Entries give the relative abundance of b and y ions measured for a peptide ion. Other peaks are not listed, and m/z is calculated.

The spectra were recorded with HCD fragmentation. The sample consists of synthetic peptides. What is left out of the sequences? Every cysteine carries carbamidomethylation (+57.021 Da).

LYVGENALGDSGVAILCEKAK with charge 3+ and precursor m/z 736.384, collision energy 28
1460.778,4 [y14]
1347.694,16 [y13]
1346.659,1 [b14]
1290.672,3 [y12]
1175.645,6 [y11]
1088.613,4 [y10]
1047.530,7 [y20^2]
1031.592,3 [y9]
965.999,73 [y19^2]
932.523,17 [y8]
917.473,38 [b9]
916.465,83 [y18^2]
887.954,10 [y17^2]
861.486,10 [y7]
860.451,2 [b8]
823.433,22 [y16^2]
766.411,17 [y15^2]
748.402,18 [y6]
747.367,3 [b7]
730.893,24 [y14^2]
676.330,2 [b6]
674.350,23 [y13^2]
645.840,2 [y12^2]
635.318,13 [y5]
588.326,6 [y11^2]
562.287,2 [b5]
544.810,1 [y10^2]
516.299,1 [y9^2]
475.287,4 [y4]
466.765,5 [y8^2]
433.245,2 [b4]
431.247,2 [y7^2]
376.223,10 [b3]
374.705,1 [y6^2]
346.245,4 [y3]
277.155,100 [b2]
218.150,4 [y2]
147.113,3 [y1]

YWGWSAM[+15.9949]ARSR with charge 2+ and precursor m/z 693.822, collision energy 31
1037.495,43 [y9]
612.291,24 [y10^2]
519.251,39 [y9^2]
489.289,16 [y4]
407.171,75 [b3]
350.150,88 [b2]
262.151,20 [y2]
175.119,100 [y1]

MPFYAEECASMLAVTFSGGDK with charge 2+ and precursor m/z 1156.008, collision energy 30
1572.703,22 [y15]
1443.661,17 [y14]
1283.630,24 [y13]
1212.593,36 [y12]
1186.454,7 [b10]
1125.561,19 [y11]
994.520,25 [y10]
881.436,48 [y9]
868.355,11 [b7]
810.399,46 [y8]
739.312,9 [b6]
711.331,93 [y7]
610.283,59 [y6]
610.269,59 [b5]
539.232,30 [b4]
463.215,52 [y5]
376.169,100 [b3]
319.161,7 [y3]
229.101,11 [b2]
147.113,7 [y1]

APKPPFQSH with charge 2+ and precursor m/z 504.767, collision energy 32
937.489,2 [y8]
853.457,5 [b8]
840.436,12 [y7]
766.425,1 [b7]
712.341,100 [y6]
615.289,16 [y5]
518.236,3 [y4]
469.248,5 [y8^2]
420.722,7 [y7^2]
394.245,3 [b4]
371.167,2 [y3]
356.674,17 [y6^2]
308.148,1 [y5^2]
297.192,11 [b3]
243.109,10 [y2]
169.097,14 [b2]
156.077,44 [y1]